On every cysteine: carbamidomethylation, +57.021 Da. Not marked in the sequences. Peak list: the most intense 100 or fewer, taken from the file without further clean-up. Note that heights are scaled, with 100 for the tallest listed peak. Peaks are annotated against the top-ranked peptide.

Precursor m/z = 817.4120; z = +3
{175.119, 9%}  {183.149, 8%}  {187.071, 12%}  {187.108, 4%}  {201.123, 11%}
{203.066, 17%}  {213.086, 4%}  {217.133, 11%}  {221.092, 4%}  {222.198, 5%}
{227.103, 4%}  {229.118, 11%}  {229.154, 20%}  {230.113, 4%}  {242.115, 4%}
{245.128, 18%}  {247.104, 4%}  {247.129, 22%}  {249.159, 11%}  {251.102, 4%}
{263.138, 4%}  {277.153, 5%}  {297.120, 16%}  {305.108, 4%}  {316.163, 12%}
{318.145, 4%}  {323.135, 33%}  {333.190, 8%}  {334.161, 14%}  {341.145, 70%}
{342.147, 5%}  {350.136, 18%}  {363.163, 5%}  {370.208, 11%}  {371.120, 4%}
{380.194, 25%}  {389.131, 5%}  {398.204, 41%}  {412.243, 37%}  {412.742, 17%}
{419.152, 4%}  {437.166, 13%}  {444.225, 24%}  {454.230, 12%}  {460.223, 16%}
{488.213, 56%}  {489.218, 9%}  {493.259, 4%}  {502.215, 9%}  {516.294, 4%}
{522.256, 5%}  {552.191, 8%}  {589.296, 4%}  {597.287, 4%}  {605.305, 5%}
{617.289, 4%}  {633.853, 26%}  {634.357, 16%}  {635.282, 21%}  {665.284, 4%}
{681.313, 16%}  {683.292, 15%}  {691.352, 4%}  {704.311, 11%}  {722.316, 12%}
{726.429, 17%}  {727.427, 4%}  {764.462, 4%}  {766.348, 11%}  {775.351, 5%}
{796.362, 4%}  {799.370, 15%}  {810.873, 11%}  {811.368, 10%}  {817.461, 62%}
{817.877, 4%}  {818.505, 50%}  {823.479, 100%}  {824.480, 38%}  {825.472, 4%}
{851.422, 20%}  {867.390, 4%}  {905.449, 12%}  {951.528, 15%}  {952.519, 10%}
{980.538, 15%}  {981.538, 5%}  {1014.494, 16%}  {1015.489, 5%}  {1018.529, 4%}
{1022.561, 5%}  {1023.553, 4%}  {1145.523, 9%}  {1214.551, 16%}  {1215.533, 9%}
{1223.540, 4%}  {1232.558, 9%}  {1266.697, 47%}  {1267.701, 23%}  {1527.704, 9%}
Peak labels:
y1: 175.119
y4: 516.294
y6: 726.429
y7: 823.479
y7 2+: 412.243
y8: 951.528
y9: 1022.561
y11: 1266.697
y11 2+: 633.853
b2: 213.086
b3: 341.145
b4: 488.213
b5: 635.282
b6: 722.316
b3-H2O: 323.135
b6-H2O: 704.311
a4: 460.223
int PFA: 316.163
int YEG: 350.136
int SYEG: 437.166
int PFAQ: 444.225
b3 isotope: 342.147
y7 2+ isotope: 412.742
b4 isotope: 489.218
y11 2+ isotope: 634.357
y6 isotope: 727.427
y7 isotope: 824.480
y11 isotope: 1267.701
Ranking:
1. [-17.0265]-QTQFFSYEGIPFAQPPINNLR 99%
Modified residues: cyclisation to pyroglutamate on the N-terminus; Chemical formula: C115H164N28O32; Explained intensity: 47%; Cleavages seen: 12 of 20; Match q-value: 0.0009; Neutral mass: 2449.214 Da; Order not fixed by the main ion series: Q1-T2, Y7-I10, P11-F12, P16-I17, N18-L20

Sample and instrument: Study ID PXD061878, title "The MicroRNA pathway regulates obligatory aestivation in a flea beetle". Sample species: Psylliodes chrysocephalus. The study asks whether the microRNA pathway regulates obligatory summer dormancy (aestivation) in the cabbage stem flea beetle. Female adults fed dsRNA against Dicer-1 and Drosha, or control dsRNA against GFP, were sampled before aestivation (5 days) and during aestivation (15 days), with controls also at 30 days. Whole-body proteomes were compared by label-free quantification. Recorded for this sample: material: whole body, adult females (pool of 4). Protease: trypsin. Data were collected with HCD fragmentation on Q Exactive.